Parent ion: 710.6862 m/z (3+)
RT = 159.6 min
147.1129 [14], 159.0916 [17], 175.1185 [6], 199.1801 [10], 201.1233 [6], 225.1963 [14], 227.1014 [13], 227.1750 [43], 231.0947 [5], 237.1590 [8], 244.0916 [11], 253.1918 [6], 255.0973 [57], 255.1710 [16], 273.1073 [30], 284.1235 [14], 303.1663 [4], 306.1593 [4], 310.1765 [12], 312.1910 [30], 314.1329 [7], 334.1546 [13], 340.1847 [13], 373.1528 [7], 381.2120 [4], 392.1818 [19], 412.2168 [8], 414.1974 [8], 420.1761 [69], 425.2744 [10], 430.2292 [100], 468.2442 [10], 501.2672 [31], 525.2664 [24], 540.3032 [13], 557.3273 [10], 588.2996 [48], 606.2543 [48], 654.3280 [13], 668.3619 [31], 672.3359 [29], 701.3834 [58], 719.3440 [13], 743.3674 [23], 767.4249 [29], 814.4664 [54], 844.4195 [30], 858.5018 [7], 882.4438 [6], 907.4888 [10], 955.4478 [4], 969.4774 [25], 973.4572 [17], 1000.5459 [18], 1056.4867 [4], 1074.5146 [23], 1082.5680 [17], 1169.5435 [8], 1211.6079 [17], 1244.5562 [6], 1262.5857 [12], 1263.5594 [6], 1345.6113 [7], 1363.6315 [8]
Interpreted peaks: 227.1750 (a2), 668.3619 (b6), 844.4195 (y8), 312.1910 (b3), 672.3359 (y6), 767.4249 (b7), 525.2664 (y5), 1074.5146 (y10), 743.3674 (y7), 973.4572 (y9), 255.1710 (b2), 147.1129 (y1), 540.3032 (b5), 654.3280 (y6-H2O), 1262.5857 (y12), 310.1765 (y2), 468.2442 (y4), 907.4888 (b9-H2O), 425.2744 (b4), 1363.6315 (y13), 237.1590 (b2-H2O), 414.1974 (y8-NH3²⁺), 1345.6113 (y13-H2O), 1244.5562 (y12-H2O), 1056.4867 (y10-H2O), 381.2120 (y3), 955.4478 (y9-H2O)
Putative IDs: {"[+42.0106]-IVGLDQVTGMTETAFGSAYK": 0.85}
PTMs: acetylation on the N-terminus
Chemical formula: C94H148N22O32S
Mass error: +0.8 ppm
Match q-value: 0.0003
Neutral mass: 2129.037 Da

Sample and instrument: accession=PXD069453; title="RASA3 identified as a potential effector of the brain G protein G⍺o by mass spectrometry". In terms of species, the sample is from Mus musculus. Recorded for this sample: material: whole brain lysate immunoprecipitate; treatment: anti-Gαo IP, GDP; dose: 100 µM nucleotide; extract: gel plug in-gel tryptic digest. The peptides come from proteins digested with trypsin. Instrument: Q Exactive Plus.